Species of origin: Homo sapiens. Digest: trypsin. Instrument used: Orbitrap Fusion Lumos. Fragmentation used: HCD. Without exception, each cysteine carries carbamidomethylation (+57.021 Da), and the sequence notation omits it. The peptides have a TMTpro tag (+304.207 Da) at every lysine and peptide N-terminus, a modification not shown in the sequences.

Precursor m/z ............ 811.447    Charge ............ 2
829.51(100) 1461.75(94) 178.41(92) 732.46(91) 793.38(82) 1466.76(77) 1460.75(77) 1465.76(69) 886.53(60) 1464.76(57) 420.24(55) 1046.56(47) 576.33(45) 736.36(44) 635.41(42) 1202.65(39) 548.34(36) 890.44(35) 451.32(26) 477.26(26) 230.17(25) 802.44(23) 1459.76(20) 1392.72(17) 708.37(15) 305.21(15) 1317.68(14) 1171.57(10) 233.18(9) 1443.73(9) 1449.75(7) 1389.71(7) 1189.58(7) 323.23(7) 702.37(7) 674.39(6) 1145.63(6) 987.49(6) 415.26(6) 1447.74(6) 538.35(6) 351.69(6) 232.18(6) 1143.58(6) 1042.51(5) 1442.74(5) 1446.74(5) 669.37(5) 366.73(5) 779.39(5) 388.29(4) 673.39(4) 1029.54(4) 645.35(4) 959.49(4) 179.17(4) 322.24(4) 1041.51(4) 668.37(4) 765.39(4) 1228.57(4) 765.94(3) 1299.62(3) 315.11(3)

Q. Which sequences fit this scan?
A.
* DGVCGPPPSK | almost certain

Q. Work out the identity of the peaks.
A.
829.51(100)[y5] 1461.75(94)[?] 178.41(92)[?] 732.46(91)[y4] 793.38(82)[b5] 1466.76(77)[?] 1460.75(77)[?] 1465.76(69)[?] 886.53(60)[y6] 1464.76(57)[?] 420.24(55)[b1] 1046.56(47)[y7] 576.33(45)[b3] 736.36(44)[b4] 635.41(42)[y3] 1202.65(39)[y9] 548.34(36)[a3] 890.44(35)[b6] 451.32(26)[y1] 477.26(26)[b2] 230.17(25)[?] 802.44(23)[precursor-H2O++] 1459.76(20)[?] 1392.72(17)[?] 708.37(15)[a4] 305.21(15)[cleaved tag] 1317.68(14)[?] 1171.57(10)[b9] 233.18(9)[?] 1443.73(9)[?] 1449.75(7)[?] 1389.71(7)[?] 1189.58(7)[?] 323.23(7)[?] 702.37(7)[?] 674.39(6)[?] 1145.63(6)[y8] 987.49(6)[b7] 415.26(6)[y5++] 1447.74(6)[?] 538.35(6)[y2] 351.69(6)[?] 232.18(6)[?] 1143.58(6)[a9] 1042.51(5)[?] 1442.74(5)[?] 1446.74(5)[?] 669.37(5)[?] 366.73(5)[?] 779.39(5)[?] 388.29(4)[?] 673.39(4)[?] 1029.54(4)[y7-NH3] 645.35(4)[?] 959.49(4)[a7] 179.17(4)[?] 322.24(4)[?] 1041.51(4)[?] 668.37(4)[?] 765.39(4)[a5] 1228.57(4)[?] 765.94(3)[?] 1299.62(3)[?] 315.11(3)[int. CGP]

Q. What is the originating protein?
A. RNA cytosine C(5)-methyltransferase NSUN2 (NSUN2, Q08J23), residues 499 to 508.